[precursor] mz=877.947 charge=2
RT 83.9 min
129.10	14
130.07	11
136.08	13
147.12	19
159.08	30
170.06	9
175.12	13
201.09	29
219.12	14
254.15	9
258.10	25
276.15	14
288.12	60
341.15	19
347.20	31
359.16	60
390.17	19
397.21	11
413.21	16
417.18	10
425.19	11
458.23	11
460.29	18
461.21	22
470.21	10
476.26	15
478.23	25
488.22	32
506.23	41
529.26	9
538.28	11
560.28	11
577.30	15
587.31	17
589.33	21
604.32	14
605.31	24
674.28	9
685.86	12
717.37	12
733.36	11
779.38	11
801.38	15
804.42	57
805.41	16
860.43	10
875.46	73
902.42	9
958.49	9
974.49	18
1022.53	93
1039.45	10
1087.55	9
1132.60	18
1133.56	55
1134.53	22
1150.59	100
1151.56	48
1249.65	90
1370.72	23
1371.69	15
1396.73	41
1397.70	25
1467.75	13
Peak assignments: y(1) at 147.12 | y(3) at 347.20 | y(4) at 460.29 | y(5) at 589.33 | y(6) at 717.37 | y(7) at 804.42 | y(8) at 875.46 | y(9) at 1022.53 | y(10) at 1150.59 | y(11) at 1249.65 | y(12) at 1396.73 | y(13) at 1467.75 | b(2) at 159.08 | b(3) at 288.12 | b(4) at 359.16 | b(5) at 506.23 | b(6) at 605.31 | b(7) at 733.36 | y(1)-H2O at 129.10 | y(10)-NH3 at 1133.56 | b(4)-H2O at 341.15 | b(5)-H2O at 488.22 | a(6) at 577.30 | internal-EA at 201.09 | internal-AF at 219.12 | internal-SQEI at 458.23
Candidate: TGEAFVQFASQEIAEK (confidence 0.50) / TGEAFVQFASQELAEK (confidence 0.50)
Mass alone cannot separate the I and L versions.
Precursor neutral mass: 1753.879 Da

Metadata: Organism: Homo sapiens. Recorded for this sample: strain: HK-2; material: cells. Protease used: trypsin. Peptides were fragmented with HCD and the spectra were recorded on Q Exactive.